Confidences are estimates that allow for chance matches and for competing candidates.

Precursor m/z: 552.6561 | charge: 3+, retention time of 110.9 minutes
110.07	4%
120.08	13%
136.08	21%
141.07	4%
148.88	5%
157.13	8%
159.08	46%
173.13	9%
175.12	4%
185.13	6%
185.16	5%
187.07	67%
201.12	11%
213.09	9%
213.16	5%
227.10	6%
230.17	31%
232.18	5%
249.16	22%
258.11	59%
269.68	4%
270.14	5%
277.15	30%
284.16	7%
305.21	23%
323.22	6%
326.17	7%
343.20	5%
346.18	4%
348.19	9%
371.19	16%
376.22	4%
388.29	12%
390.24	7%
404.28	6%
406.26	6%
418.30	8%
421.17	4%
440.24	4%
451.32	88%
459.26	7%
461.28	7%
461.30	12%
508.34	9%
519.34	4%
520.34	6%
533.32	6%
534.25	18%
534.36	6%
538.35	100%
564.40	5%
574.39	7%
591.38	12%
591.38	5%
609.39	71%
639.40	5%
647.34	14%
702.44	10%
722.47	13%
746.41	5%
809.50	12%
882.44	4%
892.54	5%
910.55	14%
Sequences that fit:
#1 DAAIYLVTSLASK(tmtpro) - 0.99
Elemental formula: C69[13C]7H127N15[15N]2O23
Theoretical neutral mass: 1654.9466 Da
Precursor mass error: -0.1 ppm
Share of listed intensity explained: 76%
Fragment matches: y1 451.32, y2 538.35, y2++ 269.68, y3 609.39, y4 722.47, y5 809.50, y6 910.55, b2 187.07, b3 258.11, b4 371.19, b5 534.25, b6 647.34, b7 746.41, y2-H2O 520.34, y3-H2O 591.38, y6-H2O 892.54, a2 159.08, a4 343.20, int AI-CO 157.13, int VT-CO 173.13, int AI 185.13, int LV-CO 185.16, int VT 201.12, int LV 213.16, int IY-CO 249.16, int IY 277.15, int AIY 348.19, int YLV 376.22, int IYL 390.24, int AIYL 461.28, Imm-Y 136.08, intact tag 305.21

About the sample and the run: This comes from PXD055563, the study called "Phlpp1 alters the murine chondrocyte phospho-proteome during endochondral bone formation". This sample is of Mus musculus origin. Sample details: material: chondrocytes; extract: total protein (unenriched); fraction: 10. Proteolytic enzyme: trypsin. Spectra were acquired on Orbitrap Fusion Lumos.